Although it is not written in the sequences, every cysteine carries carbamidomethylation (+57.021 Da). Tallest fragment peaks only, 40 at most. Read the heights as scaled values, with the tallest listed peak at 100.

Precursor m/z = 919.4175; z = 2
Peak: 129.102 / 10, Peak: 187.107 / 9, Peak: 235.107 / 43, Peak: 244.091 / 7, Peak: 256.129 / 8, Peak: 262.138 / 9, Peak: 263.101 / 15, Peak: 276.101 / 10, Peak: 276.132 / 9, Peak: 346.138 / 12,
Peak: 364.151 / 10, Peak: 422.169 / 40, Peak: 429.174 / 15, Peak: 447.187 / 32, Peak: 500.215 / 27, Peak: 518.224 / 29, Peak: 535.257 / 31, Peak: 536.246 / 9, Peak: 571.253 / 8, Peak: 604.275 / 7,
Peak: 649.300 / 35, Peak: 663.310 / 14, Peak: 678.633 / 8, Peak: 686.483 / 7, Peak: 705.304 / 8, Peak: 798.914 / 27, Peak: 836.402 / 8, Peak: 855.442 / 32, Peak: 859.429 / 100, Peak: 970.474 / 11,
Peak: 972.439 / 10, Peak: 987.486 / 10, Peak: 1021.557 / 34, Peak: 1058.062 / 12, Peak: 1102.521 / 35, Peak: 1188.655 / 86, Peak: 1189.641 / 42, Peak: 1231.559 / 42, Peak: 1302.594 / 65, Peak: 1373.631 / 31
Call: DFTTAAEDQPINLCDK
Certainty: 0.99
PTMs: only the fixed ones
Elemental formula: C77H120N20O30S
Monoisotopic mass: 1836.8200 Da
Precursor mass error: +0.2 ppm
Explained intensity: 59%
Bonds covered: 12 of 15
Protein's organism: Homo sapiens
Observed mass: 1836.820 Da
Assignments:
Peak: 129.102 / 10 [y1-H2O], Peak: 187.107 / 9 [n/a], Peak: 235.107 / 43 [a2], Peak: 244.091 / 7 [int DQ], Peak: 256.129 / 8 [n/a], Peak: 262.138 / 9 [y2], Peak: 263.101 / 15 [b2], Peak: 276.101 / 10 [n/a], Peak: 276.132 / 9 [n/a], Peak: 346.138 / 12 [b3-H2O],
Peak: 364.151 / 10 [b3], Peak: 422.169 / 40 [y3], Peak: 429.174 / 15 [n/a], Peak: 447.187 / 32 [b4-H2O], Peak: 500.215 / 27 [n/a], Peak: 518.224 / 29 [b5-H2O], Peak: 535.257 / 31 [y4], Peak: 536.246 / 9 [n/a], Peak: 571.253 / 8 [n/a], Peak: 604.275 / 7 [n/a],
Peak: 649.300 / 35 [y5], Peak: 663.310 / 14 [n/a], Peak: 678.633 / 8 [n/a], Peak: 686.483 / 7 [n/a], Peak: 705.304 / 8 [n/a], Peak: 798.914 / 27 [n/a], Peak: 836.402 / 8 [n/a], Peak: 855.442 / 32 [n/a], Peak: 859.429 / 100 [y7], Peak: 970.474 / 11 [y8-NH3],
Peak: 972.439 / 10 [n/a], Peak: 987.486 / 10 [y8], Peak: 1021.557 / 34 [n/a], Peak: 1058.062 / 12 [n/a], Peak: 1102.521 / 35 [y9], Peak: 1188.655 / 86 [n/a], Peak: 1189.641 / 42 [n/a], Peak: 1231.559 / 42 [y10], Peak: 1302.594 / 65 [y11], Peak: 1373.631 / 31 [y12]

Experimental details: Sampled organism(s): Homo sapiens. The technique used to fragment the peptides was HCD.